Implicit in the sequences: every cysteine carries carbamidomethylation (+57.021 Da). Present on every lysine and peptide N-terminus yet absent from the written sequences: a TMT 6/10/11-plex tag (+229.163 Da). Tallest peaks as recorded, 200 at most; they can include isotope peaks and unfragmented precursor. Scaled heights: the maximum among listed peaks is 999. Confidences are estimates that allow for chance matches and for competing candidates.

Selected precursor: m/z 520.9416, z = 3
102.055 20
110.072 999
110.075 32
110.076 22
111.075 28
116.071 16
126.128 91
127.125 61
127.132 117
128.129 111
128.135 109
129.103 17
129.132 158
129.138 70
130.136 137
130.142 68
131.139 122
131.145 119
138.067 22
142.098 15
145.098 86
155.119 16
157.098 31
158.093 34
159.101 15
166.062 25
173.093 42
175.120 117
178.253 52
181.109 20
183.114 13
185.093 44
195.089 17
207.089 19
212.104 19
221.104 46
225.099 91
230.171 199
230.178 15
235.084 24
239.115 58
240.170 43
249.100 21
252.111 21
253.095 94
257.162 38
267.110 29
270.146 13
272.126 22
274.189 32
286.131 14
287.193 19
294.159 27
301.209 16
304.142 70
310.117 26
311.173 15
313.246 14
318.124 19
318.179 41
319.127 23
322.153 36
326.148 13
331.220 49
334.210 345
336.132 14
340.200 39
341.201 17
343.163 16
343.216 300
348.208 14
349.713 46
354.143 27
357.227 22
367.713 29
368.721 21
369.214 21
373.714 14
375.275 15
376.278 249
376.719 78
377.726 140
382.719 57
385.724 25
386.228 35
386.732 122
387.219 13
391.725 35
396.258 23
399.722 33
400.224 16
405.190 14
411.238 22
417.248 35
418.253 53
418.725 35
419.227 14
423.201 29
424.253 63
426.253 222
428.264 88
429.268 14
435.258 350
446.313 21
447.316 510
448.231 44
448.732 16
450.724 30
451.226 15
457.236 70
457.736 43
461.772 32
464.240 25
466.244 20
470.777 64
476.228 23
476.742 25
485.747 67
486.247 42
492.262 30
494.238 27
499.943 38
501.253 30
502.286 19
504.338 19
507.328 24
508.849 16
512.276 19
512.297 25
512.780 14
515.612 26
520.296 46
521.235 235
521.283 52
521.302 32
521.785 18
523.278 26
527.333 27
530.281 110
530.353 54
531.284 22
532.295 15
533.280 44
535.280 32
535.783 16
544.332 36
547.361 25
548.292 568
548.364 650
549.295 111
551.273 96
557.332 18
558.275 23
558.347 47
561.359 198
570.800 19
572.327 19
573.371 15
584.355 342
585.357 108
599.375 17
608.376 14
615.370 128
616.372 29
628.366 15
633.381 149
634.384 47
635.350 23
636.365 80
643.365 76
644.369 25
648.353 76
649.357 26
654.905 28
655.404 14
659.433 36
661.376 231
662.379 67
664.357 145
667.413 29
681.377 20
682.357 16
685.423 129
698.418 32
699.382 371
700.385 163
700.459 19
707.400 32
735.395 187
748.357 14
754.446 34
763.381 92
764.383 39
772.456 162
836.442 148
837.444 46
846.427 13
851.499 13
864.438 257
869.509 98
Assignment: no reliable match
Neutral mass: 1559.803 Da

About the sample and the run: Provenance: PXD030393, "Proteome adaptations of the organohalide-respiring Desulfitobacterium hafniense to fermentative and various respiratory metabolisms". The sample material stems from Desulfitobacterium hafniense DCB-2. The peptides come from proteins digested with trypsin. Recorded with HCD fragmentation (instrument: Orbitrap Fusion Lumos).